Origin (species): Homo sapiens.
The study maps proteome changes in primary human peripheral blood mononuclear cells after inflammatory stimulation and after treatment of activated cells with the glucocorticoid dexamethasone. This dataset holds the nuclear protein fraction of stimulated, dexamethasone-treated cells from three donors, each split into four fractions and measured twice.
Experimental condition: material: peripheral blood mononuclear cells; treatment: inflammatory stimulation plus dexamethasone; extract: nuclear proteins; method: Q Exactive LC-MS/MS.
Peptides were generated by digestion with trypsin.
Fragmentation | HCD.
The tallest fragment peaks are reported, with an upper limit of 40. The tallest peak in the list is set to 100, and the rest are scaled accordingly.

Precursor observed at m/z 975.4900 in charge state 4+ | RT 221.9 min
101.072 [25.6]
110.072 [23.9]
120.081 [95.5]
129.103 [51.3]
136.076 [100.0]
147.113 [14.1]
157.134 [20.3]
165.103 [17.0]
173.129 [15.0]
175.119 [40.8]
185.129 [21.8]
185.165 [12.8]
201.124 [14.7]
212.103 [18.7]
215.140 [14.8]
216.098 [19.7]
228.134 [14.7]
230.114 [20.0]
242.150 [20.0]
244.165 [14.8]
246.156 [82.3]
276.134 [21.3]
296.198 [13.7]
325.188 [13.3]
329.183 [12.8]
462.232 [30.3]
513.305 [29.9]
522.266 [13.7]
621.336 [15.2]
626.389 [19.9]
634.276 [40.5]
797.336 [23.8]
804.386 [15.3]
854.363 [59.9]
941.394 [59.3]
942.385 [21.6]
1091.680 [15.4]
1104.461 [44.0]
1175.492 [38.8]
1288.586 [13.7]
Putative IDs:
1. ALTQVLSQANTGGVQSTLLLNNEGSLLAYSGYGDTDAR via the M+1 peak, very low
2. ALTQVLSQANTGGVQSTLLLNN[Deamidated]EGSLLAYSGYGDTDAR, very low
3. ALTQVLSQANTGGVQSTLLLN[Deamidated]NEGSLLAYSGYGDTDAR, very low
4. ALTQVLSQANTGGVQ[Deamidated]STLLLNNEGSLLAYSGYGDTDAR, very low
Interpreted peaks for the first candidate: 175.12 [y(1)], 246.16 [y(2)], 462.23 [y(4)], 634.28 [y(6)], 797.34 [y(7)], 854.36 [y(8)], 941.39 [y(9)], 1104.46 [y(10)], 1175.49 [y(11)], 1288.59 [y(12)], 185.13 [b(2)], 513.31 [b(5)], 626.39 [b(6)], 157.13 [a(2)], 173.13 [int(LS-CO)], 201.12 [int(LS)], 212.10 [int(TQ-H2O)], 215.14 [int(LT)], 216.10 [int(SQ)], 228.13 [int(QV)], 230.11 [int(TQ)], 329.18 [int(TQV)], 101.07 [imm Q], 136.08 [imm Y]